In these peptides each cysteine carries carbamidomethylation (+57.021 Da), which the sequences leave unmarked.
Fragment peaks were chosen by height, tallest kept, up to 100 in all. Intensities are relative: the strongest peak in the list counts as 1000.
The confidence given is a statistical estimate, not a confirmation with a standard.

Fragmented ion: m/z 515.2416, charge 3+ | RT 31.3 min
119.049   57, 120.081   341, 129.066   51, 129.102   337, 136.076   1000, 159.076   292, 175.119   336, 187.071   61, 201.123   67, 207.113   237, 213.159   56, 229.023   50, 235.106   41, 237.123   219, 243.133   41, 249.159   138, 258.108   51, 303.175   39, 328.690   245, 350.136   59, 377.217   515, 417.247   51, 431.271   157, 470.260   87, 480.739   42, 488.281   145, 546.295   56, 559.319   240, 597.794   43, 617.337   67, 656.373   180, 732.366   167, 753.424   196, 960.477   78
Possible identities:
* DAYSFDLDADGARK [0.99]
Modified residues: none | Error: +5.1 ppm | Explained intensity: 53% | Bond coverage: 7 of 13 | Protein match: Proline--tRNA ligase (proS, B8GWT1) | Residues the ladder does not order: D1-A2, S4-F5, D6-L7, G11-K14
Explained peaks: 136.08 (immonium Y), 120.08 (immonium F), 129.10 (y1-H2O), 159.08 (a2), 207.11 (int AY-CO), 732.37 (y7), 431.27 (y4), 960.48 (y9), 617.34 (y6), 187.07 (b2), 350.14 (b3), 546.30 (y5), 129.07 (int GA), 597.79 (y11^2), 480.74 (y9^2), 235.11 (int AY)
Looks chimeric with: IVQELESGQAALER [z=3] - 175.12 (y1), 213.16 (b2), 417.25 (y3), 470.26 (b4), 488.28 (y4), 559.32 (y5)

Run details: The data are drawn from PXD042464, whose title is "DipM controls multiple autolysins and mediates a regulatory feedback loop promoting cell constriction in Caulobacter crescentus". Sample: Caulobacter vibrioides. Sample conditions: strain: NA1000 derivative; material: cells; extract: anti-FLAG co-immunoprecipitation after formaldehyde crosslinking. Cleavage enzyme: trypsin. Setup: Q Exactive Plus, HCD.